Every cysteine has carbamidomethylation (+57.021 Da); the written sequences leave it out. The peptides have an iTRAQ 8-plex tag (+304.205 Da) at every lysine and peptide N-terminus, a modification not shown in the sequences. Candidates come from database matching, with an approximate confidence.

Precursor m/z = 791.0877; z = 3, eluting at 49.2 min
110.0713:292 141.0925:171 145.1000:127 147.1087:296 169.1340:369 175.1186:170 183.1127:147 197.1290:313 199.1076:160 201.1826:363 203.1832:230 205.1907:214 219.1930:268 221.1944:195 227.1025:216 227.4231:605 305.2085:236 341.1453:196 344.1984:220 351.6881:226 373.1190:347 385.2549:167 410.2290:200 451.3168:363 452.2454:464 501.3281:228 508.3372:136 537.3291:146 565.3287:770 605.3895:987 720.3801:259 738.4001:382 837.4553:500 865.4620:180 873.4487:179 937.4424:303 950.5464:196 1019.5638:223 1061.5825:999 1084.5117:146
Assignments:
- 175.1186: y1+
- 385.2549: y3+
- 865.4620: y7+
- 1061.5825: y9+
- 452.2454: b1+
- 565.3287: b2+
- 937.4424: b5+
- 1084.5117: b6+
- 720.3801: y6-NH3+
- 373.1190: int(PCD)
- 110.0713: Imm-H
Match: M(ox)IPCDFLIPVQSQHPIR
How sure: near certain, 99%
Modified residues: oxidation on M1
Chemical formula: C99[13C]7H171N28[15N]O28S2
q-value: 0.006
Residues whose order the peaks leave open: P3-D5, P9-V10, Q11-H14, P15-I16

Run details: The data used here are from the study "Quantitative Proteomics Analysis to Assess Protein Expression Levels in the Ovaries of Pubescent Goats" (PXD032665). Source species: Capra hircus. Sample conditions: strain: Anhui white goat; material: ovary; itraq mix: prepubertal and pubertal ovaries. Protease for the digest: trypsin. Measurements were performed with Q Exactive HF as the instrument.